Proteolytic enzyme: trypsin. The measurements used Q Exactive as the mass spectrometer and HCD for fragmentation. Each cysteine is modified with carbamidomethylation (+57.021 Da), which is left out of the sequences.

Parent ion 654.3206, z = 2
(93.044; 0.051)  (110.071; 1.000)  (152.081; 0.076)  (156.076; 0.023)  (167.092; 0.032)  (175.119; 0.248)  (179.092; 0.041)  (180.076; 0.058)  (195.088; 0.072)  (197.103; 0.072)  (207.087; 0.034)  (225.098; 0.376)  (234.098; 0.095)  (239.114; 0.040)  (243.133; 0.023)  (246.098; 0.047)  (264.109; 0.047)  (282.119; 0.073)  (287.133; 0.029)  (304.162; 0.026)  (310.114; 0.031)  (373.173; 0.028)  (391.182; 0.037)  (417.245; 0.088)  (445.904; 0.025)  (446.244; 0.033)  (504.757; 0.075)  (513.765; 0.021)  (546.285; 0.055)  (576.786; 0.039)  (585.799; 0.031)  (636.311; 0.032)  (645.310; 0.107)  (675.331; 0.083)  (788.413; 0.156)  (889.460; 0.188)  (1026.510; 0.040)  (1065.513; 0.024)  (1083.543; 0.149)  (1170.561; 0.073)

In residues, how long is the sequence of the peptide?
The peptide is 11 residues long.

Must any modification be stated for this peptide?
No, there is none to report.

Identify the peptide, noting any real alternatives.
HSGHTLEEIER 99%

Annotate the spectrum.
110.07	immonium H
225.10	b2
175.12	y1
889.46	y7
788.41	y6
1083.54	y9
645.31	precursor-H2O 2+
417.25	y3
675.33	y5
504.76	y8-H2O 2+
282.12	b3
1170.56	y10
195.09	internal GH
197.10	a2
546.29	y4
264.11	b3-H2O
1026.51	y8
239.11	internal HT
576.79	y10-H2O 2+
207.09	b2-H2O
167.09	internal GH-CO
287.13	y2-NH3
304.16	y2
243.13	internal LE
513.77	y8 2+